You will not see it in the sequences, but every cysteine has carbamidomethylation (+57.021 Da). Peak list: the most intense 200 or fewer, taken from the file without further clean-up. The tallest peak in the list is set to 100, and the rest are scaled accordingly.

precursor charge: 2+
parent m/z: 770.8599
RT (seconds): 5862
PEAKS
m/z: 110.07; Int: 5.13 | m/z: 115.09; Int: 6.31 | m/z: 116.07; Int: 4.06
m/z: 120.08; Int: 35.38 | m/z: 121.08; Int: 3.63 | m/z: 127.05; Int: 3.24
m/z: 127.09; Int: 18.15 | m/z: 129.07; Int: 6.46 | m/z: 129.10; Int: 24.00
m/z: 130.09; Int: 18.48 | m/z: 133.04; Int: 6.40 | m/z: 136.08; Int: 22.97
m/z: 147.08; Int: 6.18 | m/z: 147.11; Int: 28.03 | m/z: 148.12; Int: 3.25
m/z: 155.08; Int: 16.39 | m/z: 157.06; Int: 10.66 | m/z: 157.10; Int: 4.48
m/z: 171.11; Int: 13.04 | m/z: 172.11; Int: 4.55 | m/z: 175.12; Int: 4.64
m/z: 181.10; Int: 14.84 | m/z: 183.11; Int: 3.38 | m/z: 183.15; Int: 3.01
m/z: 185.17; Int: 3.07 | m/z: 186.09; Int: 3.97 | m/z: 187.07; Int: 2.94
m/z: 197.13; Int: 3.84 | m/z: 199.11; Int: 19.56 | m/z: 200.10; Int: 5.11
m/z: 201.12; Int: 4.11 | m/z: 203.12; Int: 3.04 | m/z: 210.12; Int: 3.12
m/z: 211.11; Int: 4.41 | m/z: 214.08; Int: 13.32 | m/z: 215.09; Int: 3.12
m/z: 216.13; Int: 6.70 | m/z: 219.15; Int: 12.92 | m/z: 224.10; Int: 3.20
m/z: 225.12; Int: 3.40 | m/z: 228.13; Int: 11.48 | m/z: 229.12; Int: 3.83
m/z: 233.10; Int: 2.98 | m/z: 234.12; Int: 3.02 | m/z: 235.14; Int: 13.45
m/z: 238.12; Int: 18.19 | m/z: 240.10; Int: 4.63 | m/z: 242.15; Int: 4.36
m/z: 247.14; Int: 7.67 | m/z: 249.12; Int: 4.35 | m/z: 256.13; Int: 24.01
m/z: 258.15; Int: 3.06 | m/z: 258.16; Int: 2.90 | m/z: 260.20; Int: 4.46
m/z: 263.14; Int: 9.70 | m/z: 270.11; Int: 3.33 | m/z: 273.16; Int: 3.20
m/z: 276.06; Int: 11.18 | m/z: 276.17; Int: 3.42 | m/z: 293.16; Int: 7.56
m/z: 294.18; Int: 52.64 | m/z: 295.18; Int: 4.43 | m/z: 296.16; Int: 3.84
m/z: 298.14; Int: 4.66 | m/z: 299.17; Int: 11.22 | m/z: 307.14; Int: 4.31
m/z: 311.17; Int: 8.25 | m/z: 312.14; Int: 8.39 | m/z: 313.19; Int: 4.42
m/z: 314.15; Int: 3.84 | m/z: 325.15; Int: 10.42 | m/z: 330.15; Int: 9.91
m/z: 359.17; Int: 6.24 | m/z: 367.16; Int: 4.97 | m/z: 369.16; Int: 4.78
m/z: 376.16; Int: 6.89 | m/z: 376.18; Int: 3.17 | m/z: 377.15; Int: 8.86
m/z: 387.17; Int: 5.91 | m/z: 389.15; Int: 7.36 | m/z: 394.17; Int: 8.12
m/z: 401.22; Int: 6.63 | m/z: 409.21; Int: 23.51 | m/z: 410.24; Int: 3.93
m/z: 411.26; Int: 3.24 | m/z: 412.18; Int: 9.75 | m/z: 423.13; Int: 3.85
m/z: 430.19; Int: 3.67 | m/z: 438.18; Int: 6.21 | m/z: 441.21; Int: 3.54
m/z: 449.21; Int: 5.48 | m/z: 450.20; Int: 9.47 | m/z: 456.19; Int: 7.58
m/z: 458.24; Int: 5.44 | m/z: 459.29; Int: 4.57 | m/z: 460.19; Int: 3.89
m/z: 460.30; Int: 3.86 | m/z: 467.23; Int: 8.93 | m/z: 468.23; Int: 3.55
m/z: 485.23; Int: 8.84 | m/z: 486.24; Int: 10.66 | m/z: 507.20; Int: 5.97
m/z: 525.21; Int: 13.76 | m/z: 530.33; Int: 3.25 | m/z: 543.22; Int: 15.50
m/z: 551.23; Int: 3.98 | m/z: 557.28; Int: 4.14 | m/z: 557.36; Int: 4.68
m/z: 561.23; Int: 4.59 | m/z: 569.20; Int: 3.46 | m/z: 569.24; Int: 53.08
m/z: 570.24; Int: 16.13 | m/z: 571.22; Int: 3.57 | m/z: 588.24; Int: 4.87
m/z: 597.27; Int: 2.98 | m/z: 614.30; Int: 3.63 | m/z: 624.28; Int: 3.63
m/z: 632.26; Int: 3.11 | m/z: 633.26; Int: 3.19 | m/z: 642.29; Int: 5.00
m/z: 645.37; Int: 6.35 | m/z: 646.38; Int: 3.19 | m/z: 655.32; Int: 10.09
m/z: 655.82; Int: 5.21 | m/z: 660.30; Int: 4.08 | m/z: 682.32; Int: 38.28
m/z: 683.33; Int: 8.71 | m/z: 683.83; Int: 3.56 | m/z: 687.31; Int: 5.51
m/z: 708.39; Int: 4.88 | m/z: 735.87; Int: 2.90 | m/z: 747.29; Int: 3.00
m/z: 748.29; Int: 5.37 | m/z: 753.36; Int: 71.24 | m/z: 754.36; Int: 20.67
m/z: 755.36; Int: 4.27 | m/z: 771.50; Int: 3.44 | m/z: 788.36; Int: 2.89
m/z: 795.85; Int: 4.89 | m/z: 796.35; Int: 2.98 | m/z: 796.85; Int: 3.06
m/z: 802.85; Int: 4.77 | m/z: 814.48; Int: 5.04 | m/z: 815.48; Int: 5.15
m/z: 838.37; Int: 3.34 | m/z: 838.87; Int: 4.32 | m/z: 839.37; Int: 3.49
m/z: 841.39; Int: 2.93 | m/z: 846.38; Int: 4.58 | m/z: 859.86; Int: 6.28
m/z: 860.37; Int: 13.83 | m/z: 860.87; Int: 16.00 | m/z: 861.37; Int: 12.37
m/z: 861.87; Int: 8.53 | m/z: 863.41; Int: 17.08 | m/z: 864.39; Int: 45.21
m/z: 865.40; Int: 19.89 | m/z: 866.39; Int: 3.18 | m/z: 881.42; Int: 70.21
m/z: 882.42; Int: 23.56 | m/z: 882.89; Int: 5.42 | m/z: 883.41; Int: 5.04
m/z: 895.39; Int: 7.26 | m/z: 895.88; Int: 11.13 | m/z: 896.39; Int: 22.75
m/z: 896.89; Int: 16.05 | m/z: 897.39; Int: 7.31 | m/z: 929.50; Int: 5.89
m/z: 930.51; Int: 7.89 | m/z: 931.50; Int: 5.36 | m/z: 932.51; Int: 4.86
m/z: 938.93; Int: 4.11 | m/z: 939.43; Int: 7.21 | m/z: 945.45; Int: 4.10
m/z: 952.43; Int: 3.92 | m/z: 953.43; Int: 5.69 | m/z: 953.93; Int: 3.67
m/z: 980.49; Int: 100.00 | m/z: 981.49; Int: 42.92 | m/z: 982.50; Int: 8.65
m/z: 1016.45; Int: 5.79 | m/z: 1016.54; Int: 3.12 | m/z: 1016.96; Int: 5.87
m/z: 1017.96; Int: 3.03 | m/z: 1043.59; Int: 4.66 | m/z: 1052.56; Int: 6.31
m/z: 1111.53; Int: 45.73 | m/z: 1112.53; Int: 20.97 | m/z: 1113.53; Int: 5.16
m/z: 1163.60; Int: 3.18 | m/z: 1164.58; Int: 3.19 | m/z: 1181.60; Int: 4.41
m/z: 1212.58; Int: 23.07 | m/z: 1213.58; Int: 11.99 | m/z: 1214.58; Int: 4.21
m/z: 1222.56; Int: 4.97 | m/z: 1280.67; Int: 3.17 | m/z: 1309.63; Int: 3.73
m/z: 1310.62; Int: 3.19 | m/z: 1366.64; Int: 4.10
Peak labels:
y1	147.11
y2	294.18
y3	409.21
y4	569.24
y5	682.32
y6	753.36
y7	881.42
y7²⁺	441.21
y8	980.49
y9	1111.53
y10	1212.58
y11	1309.63
y11²⁺	655.32
y12	1366.64
b5	430.19
b6	561.23
b7	660.30
b8	788.36
y1-H2O	129.10
y1-NH3	130.09
y2-H2O	276.17
y4-H2O	551.23
y7-H2O	863.41
y7-NH3	864.39
b2-H2O	157.06
b3-H2O	214.08
b5-H2O	412.18
b6-H2O	543.22
b7-H2O	642.29
b9-H2O	841.39
a2	147.08
internal-GP-CO	127.09
internal-GP	155.08
internal-PT-CO	171.11
internal-QA-CO	172.11
internal-PT-H2O	181.10
internal-PT	199.11
internal-QA	200.10
internal-TM-H2O	215.09
internal-VQ	228.13
internal-TM	233.10
internal-GPT-H2O	238.12
internal-GPT	256.13
internal-CD	276.06
internal-VQA	299.17
internal-PTM-H2O	312.14
internal-QAL	313.19
internal-PTM	330.15
internal-MVQ	359.17
internal-GPTM	387.17
internal-LCD	389.15
internal-CDF	423.13
internal-ALCD	460.19
internal-PTMVQ	557.28
imm. F	120.08
imm. C(cam)	133.04
imm. F 13C	121.08
y1 13C	148.12
y2 13C	295.18
y4 13C	570.24
y11²⁺ 13C	655.82
y5 13C	683.33
y6 13C	754.36
y6 13C2	755.36
y7-NH3 13C	865.40
y7-NH3 13C2	866.39
y7 13C	882.42
y8 13C	981.49
y8 13C2	982.50
y9 13C	1112.53
y9 13C2	1113.53
y10 13C	1213.58
y10 13C2	1214.58
y11 13C	1310.62
Matches:
- SSGPTMVQALCDFK: very high
Mods: only the fixed ones
Calculated mass: 1539.7062 Da
Mass error: -0.6 ppm
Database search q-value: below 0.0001
Taxon: Dicentrarchus labrax
Measured neutral mass: 1539.705 Da
Stretches of unproven order: none

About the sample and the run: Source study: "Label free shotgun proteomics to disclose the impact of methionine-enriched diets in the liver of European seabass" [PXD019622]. This one is from Dicentrarchus labrax. Recorded for this sample: material: liver; time: 85 days of feeding. For digestion, trypsin was used. MS instrument: Q Exactive.